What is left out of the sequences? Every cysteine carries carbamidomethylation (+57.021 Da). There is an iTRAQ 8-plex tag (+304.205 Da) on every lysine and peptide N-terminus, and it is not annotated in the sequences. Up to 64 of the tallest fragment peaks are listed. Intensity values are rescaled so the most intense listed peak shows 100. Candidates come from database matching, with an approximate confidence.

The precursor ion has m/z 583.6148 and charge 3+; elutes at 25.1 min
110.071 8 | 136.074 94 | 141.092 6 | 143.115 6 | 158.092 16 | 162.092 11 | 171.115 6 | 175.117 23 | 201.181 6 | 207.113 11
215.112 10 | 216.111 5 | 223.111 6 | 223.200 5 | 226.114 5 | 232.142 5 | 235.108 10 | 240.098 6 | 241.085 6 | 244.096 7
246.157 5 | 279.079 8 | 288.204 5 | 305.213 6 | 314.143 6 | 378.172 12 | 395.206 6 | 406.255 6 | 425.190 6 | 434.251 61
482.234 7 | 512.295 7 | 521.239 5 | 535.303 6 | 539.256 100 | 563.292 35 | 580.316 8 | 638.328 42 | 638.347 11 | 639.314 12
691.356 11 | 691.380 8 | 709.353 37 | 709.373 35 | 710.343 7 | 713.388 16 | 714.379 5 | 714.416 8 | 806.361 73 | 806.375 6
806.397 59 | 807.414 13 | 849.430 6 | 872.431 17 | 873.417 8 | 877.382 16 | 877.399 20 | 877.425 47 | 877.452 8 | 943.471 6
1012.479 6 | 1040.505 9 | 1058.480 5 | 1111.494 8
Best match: EEQDAYAVGSYGR
ID confidence: 0.99
Close rivals: n/a
Monoisotopic mass: 1747.8320 Da | Mass error: -5.4 ppm | Matched intensity: 56% | Bonds covered: 12 of 12 | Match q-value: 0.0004 | Protein's organism: Felis catus | Measured neutral mass: 1747.823 Da
Marked peaks:
110.071 8 unknown | 136.074 94 imm(Y) | 141.092 6 unknown | 143.115 6 unknown | 158.092 16 y1-NH3 | 162.092 11 unknown | 171.115 6 unknown | 175.117 23 y1 | 201.181 6 unknown | 207.113 11 internal-AY-CO
215.112 10 y2-NH3 | 216.111 5 unknown | 223.111 6 unknown | 223.200 5 unknown | 226.114 5 unknown | 232.142 5 y2 | 235.108 10 internal-AY | 240.098 6 unknown | 241.085 6 unknown | 244.096 7 unknown
246.157 5 unknown | 279.079 8 unknown | 288.204 5 unknown | 305.213 6 whole tag | 314.143 6 unknown | 378.172 12 y3-NH3 | 395.206 6 y3 | 406.255 6 a1 | 425.190 6 unknown | 434.251 61 b1
482.234 7 y4 | 512.295 7 unknown | 521.239 5 y5-H2O | 535.303 6 a2 | 539.256 100 y5 | 563.292 35 b2 | 580.316 8 unknown | 638.328 42 y6 | 638.347 11 unknown | 639.314 12 unknown
691.356 11 b3 | 691.380 8 unknown | 709.353 37 y7 | 709.373 35 unknown | 710.343 7 unknown | 713.388 16 unknown | 714.379 5 unknown | 714.416 8 unknown | 806.361 73 unknown | 806.375 6 b4
806.397 59 unknown | 807.414 13 unknown | 849.430 6 unknown | 872.431 17 y8 | 873.417 8 unknown | 877.382 16 unknown | 877.399 20 unknown | 877.425 47 b5 | 877.452 8 unknown | 943.471 6 y9
1012.479 6 unknown | 1040.505 9 unknown | 1058.480 5 y10 | 1111.494 8 unknown

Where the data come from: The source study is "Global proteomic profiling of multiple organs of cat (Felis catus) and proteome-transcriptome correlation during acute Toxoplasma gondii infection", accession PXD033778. Derived from Felis catus. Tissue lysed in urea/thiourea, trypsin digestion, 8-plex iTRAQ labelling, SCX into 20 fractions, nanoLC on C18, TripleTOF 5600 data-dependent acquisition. The digest was prepared with trypsin. Mass spectrometer: TripleTOF 5600.